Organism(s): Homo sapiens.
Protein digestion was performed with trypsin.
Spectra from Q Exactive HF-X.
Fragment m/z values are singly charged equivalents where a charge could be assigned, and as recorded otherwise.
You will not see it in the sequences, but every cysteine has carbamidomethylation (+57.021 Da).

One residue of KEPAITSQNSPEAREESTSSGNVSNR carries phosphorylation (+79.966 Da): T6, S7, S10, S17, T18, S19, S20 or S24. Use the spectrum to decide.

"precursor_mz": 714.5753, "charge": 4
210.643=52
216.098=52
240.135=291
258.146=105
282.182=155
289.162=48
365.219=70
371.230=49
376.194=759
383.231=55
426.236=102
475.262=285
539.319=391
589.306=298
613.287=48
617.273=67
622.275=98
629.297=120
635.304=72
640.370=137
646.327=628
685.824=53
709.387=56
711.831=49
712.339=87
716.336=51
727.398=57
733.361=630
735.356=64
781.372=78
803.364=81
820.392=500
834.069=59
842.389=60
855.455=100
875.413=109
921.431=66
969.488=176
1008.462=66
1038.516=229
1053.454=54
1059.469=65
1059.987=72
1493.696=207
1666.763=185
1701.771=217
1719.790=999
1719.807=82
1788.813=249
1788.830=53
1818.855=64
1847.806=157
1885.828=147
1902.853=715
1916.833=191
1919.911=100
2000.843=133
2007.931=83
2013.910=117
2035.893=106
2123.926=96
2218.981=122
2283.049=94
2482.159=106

With the modification at S10, the peptide reads KEPAITSQNS[Phospho]PEAREESTSSGNVSNR. The ions b8 at 855.455, b9 at 969.488 and y18 at 2000.843 fit S10 and not S7. Ion evidence (b6 at 640.370, b9 at 969.488 and y18 at 2000.843) fits S10, not T6. The modification must be on S10, not on S17, to fit y14 at 1493.696, y16 at 1719.790 and b16 at 1847.806.

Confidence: confident, 99%
Matched peaks: 216.098 (int(SQ)); 240.135 (b2-H2O); 258.146 (b2); 282.182 (int(PAI)); 289.162 (y2); 376.194 (y3); 383.231 (int(PAIT)); 426.236 (b4); 475.262 (y4); 539.319 (b5); 589.306 (y5); 617.273 (b11^2); 629.297 (y6-NH3); 640.370 (b6); 646.327 (y6); 709.387 (b7-H2O); 711.831 (y13^2); 716.336 (y7-NH3); 727.398 (b7); 733.361 (y7); 803.364 (y8-NH3); 820.392 (y8); 855.455 (b8); 875.413 (b16-H3PO4^2); 921.431 (y9); 969.488 (b9); 1008.462 (y10); 1038.516 (b10-H3PO4); 1053.454 (b19-NH3^2); 1059.469 (y20-H3PO4^2); 1493.696 (y14); 1719.790 (y16); 1788.813 (y17-H3PO4); 1847.806 (b16); 1902.853 (y18-H3PO4); 1916.833 (b17-H2O); 2000.843 (y18); 2035.893 (b18); 2218.981 (y21-H3PO4); 2283.049 (b22-H3PO4)